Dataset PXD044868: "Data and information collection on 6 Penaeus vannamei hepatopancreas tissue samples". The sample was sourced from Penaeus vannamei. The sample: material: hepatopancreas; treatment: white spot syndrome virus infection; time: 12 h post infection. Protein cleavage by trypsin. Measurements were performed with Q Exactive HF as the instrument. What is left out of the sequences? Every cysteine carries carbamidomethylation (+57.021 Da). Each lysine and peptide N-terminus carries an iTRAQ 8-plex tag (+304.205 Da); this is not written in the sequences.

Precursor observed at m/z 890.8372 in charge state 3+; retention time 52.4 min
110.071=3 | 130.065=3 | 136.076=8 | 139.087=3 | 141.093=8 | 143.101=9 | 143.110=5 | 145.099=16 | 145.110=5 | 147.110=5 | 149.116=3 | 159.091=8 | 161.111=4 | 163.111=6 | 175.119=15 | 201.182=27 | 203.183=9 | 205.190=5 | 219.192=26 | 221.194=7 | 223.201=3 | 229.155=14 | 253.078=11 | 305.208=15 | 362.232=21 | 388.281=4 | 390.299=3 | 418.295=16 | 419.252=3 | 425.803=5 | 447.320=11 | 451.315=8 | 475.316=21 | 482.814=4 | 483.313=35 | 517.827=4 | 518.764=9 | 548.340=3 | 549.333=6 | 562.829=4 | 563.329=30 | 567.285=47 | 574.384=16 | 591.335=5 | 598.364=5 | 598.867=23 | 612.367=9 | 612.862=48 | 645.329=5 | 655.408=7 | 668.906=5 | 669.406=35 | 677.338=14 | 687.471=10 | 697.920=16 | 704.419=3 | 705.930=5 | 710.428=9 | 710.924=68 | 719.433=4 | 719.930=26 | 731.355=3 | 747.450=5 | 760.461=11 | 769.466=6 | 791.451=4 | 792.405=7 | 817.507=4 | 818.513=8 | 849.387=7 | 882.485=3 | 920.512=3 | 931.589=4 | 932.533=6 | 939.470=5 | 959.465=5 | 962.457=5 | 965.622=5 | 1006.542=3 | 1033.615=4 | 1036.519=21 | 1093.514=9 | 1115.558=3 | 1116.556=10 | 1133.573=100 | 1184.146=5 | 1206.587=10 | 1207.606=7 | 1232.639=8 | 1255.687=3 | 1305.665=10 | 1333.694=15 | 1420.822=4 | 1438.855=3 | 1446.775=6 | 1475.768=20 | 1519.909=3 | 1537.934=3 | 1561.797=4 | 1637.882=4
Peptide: IKDCVITVPPFFNQVER
P(correct): 0.99
Close rivals: nothing close
Elemental formula: C108[13C]14H196N30[15N]2O32S | Calculated monoisotopic mass: 2669.4825 Da | Matched intensity: 50% | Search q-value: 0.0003 | Observed mass: 2669.490 Da
Matched peaks: 175.119 -> y1+, 390.299 -> a1+, 418.295 -> b1+, 425.803 -> b2++, 483.313 -> b3++, 518.764 -> y8++, 563.329 -> b4++, 567.285 -> y9++, 612.862 -> b5++, 645.329 -> y5+, 669.406 -> b6++, 710.924 -> b7-H2O++, 719.930 -> b7++, 731.355 -> PPFFNQ internal, 760.461 -> b8-H2O++, 769.466 -> b8++, 792.405 -> y6+, 939.470 -> y7+, 965.622 -> b3+, 1036.519 -> y8+, 1115.558 -> y9-H2O+, 1116.556 -> y9-NH3+, 1133.573 -> y9+, 1232.639 -> y10+, 1333.694 -> y11+, 1438.855 -> b7+, 1446.775 -> y12+, 1519.909 -> b8-H2O+, 1537.934 -> b8+
Likely co-fragmented peptide: GIVIMIGDNTVMGR, charge 2, m/z 890.49; its peaks: 475.316 -> b2+, 574.384 -> b3+, 677.338 -> y6+, 687.471 -> b4+, 818.513 -> b5+, 849.387 -> y8+, 931.589 -> b6+, 1093.514 -> y10+, 1305.665 -> y12+